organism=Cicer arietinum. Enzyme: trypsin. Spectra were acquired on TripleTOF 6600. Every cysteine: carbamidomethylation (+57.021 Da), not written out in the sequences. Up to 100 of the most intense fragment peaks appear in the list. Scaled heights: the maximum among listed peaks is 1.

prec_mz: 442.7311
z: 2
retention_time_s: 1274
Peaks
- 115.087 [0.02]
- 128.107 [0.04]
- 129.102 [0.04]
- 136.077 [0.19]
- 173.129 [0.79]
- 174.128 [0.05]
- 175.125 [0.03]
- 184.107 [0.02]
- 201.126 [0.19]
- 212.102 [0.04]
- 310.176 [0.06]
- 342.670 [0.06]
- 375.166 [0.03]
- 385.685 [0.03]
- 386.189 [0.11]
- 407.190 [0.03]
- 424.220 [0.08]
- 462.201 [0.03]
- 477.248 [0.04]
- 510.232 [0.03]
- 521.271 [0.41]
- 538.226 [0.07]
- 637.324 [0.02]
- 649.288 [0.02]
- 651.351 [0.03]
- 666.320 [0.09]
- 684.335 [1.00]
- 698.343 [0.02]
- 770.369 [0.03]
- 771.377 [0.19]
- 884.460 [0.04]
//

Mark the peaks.
310.18  y2
424.22  y3
521.27  y4
684.34  y5
342.67  y5²⁺
201.13  b2
129.10  y1-H2O
407.19  y3-NH3
173.13  a2
184.11  int PN-CO
212.10  int PN
375.17  int YPN
538.23  int YPNY
136.08  imm Y

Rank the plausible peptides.
SIYPNYK
Reliability: 95%

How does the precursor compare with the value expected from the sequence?
Error +4.2 ppm vs. calculated m/z 442.7293.

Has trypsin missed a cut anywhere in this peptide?
No, none.

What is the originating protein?
Cinnamoyl-CoA reductase 2-like (LOC101489070, A0A1S2Z5Q4), residues 268 to 274; the same sequence is also encoded elsewhere (other genes: 1).